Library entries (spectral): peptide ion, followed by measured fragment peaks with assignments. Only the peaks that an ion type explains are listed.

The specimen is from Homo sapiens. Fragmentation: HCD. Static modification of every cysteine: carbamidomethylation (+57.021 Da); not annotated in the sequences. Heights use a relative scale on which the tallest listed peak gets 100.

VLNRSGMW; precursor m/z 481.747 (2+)
750.3320 ; intensité 100 y6
863.4138 ; intensité 55 y7
758.3932 ; intensité 44 b7
185.1639 ; intensité 42 a2
205.0962 ; intensité 30 y1
730.4000 ; intensité 29 a7
627.3541 ; intensité 18 b6
159.0909 ; intensité 14 imm(W)
213.1588 ; intensité 9 b2
104.0523 ; intensité 8 imm(M)
636.2874 ; intensité 5 y5
733.3036 ; intensité 4 y6-NH3
599.3611 ; intensité 3 a6
336.1369 ; intensité 3 y2
570.3317 ; intensité 2 b5
732.3172 ; intensité 1 y6-H2O
271.1502 ; intensité 1 internal-NR
741.3746 ; intensité 1 b7-NH3
Confidence in the match: high, 99%

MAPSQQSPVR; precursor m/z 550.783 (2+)
449.7423 ; intensité 100 y8^2
898.4774 ; intensité 21 y8
203.0857 ; intensité 9 b2
175.0904 ; intensité 8 a2
586.3351 ; intensité 6 y5
441.2265 ; intensité 5 y8-NH3^2
485.2607 ; intensité 4 y9^2
440.7361 ; intensité 4 y8-H2O^2
801.4261 ; intensité 3 y7
714.3912 ; intensité 2 y6
458.2727 ; intensité 2 y4
371.2422 ; intensité 2 y3
185.0930 ; intensité 2 internal-PS
157.0967 ; intensité 1 internal-PS-CO
Confidence in the match: high, 99%

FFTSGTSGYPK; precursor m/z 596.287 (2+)
120.0809 ; intensité 100 imm(F)
267.1487 ; intensité 40 a2
244.1653 ; intensité 28 y2
897.4299 ; intensité 22 y9
129.1023 ; intensité 11 y1-H2O
796.3820 ; intensité 11 y8
136.0757 ; intensité 10 imm(Y)
295.1437 ; intensité 9 b2
147.1127 ; intensité 7 y1
709.3517 ; intensité 7 y7
226.1549 ; intensité 5 y2-H2O
130.0862 ; intensité 4 y1-NH3
1044.4999 ; intensité 3 y10
464.2505 ; intensité 3 y4
551.2792 ; intensité 3 y5
407.2272 ; intensité 3 y3
879.4191 ; intensité 3 y9-H2O
652.3335 ; intensité 2 y6
249.1230 ; intensité 2 internal-FT
513.7469 ; intensité 2 y10-H2O^2
171.0758 ; intensité 2 internal-TS-H2O
189.0865 ; intensité 2 internal-TS
221.1272 ; intensité 2 internal-FT-CO
161.0922 ; intensité 2 internal-TS-CO
Confidence in the match: high, 99%